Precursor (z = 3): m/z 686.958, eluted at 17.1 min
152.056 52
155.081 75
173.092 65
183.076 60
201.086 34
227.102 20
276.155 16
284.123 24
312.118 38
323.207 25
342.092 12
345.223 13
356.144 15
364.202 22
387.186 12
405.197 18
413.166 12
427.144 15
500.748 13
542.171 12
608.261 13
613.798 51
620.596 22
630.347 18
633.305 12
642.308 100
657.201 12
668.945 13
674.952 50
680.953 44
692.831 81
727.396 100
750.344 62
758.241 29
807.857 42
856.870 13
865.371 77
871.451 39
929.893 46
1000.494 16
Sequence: EAEDDDTGPEEGSPPKEEK
Reliability: 99%
Modified residues: none
Molecular formula: C83H127N21O40
Intensity explained: 87%
Stretches of unproven order: E1-A2, P9-E10, G12-S13, P15-K16, E18-K19
Labelled peaks: 155.08 is int(GP), 173.09 is a2, 183.08 is b2-H2O, 201.09 is b2, 227.10 is int(PE), 276.16 is y2, 284.12 is int(GPE), 312.12 is b3-H2O, 323.21 is int(PPK), 356.14 is int(PEE), 364.20 is y6++, 387.19 is y3-H2O, 405.20 is y3, 413.17 is int(GPEE), 427.14 is b4-H2O, 500.75 is y9++, 542.17 is b5-H2O, 613.80 is y11++, 630.35 is y5, 633.31 is y12-H2O++, 642.31 is y12++, 657.20 is b6-H2O, 680.95 is precursor-H2O+++, 692.83 is y13++, 727.40 is y6, 750.34 is y14++, 758.24 is b7-H2O, 807.86 is y15++, 865.37 is y16++, 871.45 is y8, 929.89 is y17++, 1000.49 is y9

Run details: Peptides were generated by digestion with trypsin. Note that fragmentation was by HCD.